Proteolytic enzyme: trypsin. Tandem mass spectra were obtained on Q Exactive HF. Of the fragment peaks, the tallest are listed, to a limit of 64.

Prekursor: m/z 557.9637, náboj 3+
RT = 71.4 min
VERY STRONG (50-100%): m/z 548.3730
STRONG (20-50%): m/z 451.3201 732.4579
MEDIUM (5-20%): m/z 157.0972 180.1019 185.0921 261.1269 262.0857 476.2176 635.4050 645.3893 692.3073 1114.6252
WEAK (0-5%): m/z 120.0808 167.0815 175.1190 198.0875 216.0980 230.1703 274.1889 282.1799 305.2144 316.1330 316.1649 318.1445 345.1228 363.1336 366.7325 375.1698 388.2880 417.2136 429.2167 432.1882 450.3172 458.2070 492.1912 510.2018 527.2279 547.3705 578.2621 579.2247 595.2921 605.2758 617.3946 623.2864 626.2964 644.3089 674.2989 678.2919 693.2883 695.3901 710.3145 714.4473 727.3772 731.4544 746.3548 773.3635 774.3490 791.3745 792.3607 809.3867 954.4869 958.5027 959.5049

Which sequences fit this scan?
IM[Oxidation]NTFSVMPSPK[TMTpro], secure

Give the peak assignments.
imm(F)	120.0808
int(PS-28)	157.0972
int(PS-18)	167.0815
int(PS)	185.0921
int(NT-18)	198.0875
int(NT)	216.0980
b2	261.1269
int(M[Oxidation]N)	262.0857
tag ion	305.2144
int(MPS)	316.1330
int(M[Oxidation]NT-18)	345.1228
int(M[Oxidation]NT)	363.1336
y4^2	366.7325
b3	375.1698
y1	451.3201
b4-18	458.2070
b4	476.2176
int(M[Oxidation]NTF)	510.2018
y2	548.3730
a5	595.2921
b5-18	605.2758
y3-18	617.3946
b5	623.2864
y3	635.4050
b6-18	692.3073
b6-17	693.2883
b6	710.3145
y4-18	714.4473
y4	732.4579
b7-18	791.3745
b7-17	792.3607
b7	809.3867

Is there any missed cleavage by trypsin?
No missed cleavages.

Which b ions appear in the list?
b2, b3, b4, b5, b6 and b7.

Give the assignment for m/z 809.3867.
The peak at m/z 809.3867 is the ion b7, which here means the first 7 residues (IMNTFSV), charge 1+.

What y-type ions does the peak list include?
y1, y2, y3 and y4.